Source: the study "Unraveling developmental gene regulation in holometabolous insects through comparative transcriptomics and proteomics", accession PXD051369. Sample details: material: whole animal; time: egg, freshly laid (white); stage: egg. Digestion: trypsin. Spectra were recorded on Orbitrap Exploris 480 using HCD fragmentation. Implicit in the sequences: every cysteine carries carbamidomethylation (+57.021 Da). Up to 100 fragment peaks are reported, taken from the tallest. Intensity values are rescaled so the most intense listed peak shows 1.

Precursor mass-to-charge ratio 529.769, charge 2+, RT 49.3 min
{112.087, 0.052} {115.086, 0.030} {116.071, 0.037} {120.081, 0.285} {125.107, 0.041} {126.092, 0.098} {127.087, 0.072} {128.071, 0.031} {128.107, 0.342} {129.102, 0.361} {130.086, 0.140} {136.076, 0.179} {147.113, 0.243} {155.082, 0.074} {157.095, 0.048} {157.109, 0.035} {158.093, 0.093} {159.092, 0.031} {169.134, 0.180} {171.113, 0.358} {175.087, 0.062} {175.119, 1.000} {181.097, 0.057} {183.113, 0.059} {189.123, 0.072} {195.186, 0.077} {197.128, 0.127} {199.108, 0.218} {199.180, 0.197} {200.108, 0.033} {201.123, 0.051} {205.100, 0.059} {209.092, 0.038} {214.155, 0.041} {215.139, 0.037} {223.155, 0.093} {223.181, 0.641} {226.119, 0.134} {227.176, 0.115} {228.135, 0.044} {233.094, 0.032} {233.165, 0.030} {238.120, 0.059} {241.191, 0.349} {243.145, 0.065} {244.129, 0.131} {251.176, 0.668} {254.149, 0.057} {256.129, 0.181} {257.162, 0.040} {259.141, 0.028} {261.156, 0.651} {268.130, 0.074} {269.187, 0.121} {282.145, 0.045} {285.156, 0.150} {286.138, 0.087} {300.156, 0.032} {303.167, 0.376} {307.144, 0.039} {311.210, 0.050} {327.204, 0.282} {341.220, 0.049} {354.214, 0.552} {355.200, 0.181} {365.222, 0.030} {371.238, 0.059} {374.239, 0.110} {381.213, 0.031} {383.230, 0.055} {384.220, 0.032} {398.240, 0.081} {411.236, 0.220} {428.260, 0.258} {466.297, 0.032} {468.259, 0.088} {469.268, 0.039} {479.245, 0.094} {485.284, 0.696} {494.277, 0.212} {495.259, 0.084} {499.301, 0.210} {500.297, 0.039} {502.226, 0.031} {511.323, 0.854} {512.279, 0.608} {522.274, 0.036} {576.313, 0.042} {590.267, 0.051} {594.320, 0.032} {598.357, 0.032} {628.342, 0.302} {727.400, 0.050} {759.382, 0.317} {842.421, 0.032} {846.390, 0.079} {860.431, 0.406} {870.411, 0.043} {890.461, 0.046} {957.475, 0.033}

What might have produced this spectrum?
TPTMEAPGVR, 99%

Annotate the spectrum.
175.12: y1+
428.26: y4+
499.30: y5+
628.34: y6+
759.38: y7+
860.43: y8+
957.48: y9+
479.25: y9++
199.11: b2+
300.16: b3+
157.11: y1-H2O+
158.09: y1-NH3+
257.16: y2-NH3+
411.24: y4-NH3+
842.42: y8-H2O+
181.10: b2-H2O+
282.15: b3-H2O+
171.11: a2+
226.12: int(APG)
254.15: int(PGV)
112.09: immonium R-NH3

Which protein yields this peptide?
Carboxylic ester hydrolase (Bmcce-7, E1CGA6), residues 294 to 303.